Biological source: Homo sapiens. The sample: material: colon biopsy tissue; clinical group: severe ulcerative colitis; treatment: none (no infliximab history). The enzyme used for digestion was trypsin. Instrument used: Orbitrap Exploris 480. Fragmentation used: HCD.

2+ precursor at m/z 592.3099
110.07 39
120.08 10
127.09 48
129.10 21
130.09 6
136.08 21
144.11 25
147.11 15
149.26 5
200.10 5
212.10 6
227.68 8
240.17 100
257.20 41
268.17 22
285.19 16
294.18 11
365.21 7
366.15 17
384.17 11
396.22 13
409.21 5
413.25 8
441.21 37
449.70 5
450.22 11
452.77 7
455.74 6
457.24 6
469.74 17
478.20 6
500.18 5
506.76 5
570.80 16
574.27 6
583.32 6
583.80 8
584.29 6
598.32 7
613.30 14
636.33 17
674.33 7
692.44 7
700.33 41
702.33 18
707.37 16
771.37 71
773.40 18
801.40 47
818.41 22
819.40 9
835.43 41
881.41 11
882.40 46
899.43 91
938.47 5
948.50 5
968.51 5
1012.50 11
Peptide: K[Carbamyl]IQASTM[Oxidation]AFK (90%)
Modifications: carbamylation on K1 and oxidation on M7
Elemental formula: C51H86N14O16S
Calculated monoisotopic mass: 1182.6067 Da
Error: -1.2 ppm
Cleavages seen: 8 of 9
Source protein: Transgelin-2 (TAGLN2, P37802)
Taxon: Homo sapiens
Stretches of unproven order: T6-M7
Labelled peaks:
- imm(F), 120.08
- y1-H2O, 129.10
- y1-NH3, 130.09
- a1, 144.11
- y1, 147.11
- internal QA, 200.10
- a2, 257.20
- b2-NH3, 268.17
- b2, 285.19
- y2, 294.18
- y3, 365.21
- b3-NH3, 396.22
- b3, 413.25
- y8-H2O++, 441.21
- y8++, 450.22
- y9++, 506.76
- p-NH3++, 583.80
- y5, 613.30
- y6, 700.33
- y7-CH4SO, 707.37
- y7, 771.37
- b7, 819.40
- y8-CH4SO, 835.43
- y8-H2O, 881.41
- y8-NH3, 882.40
- y8, 899.43
- y9, 1012.50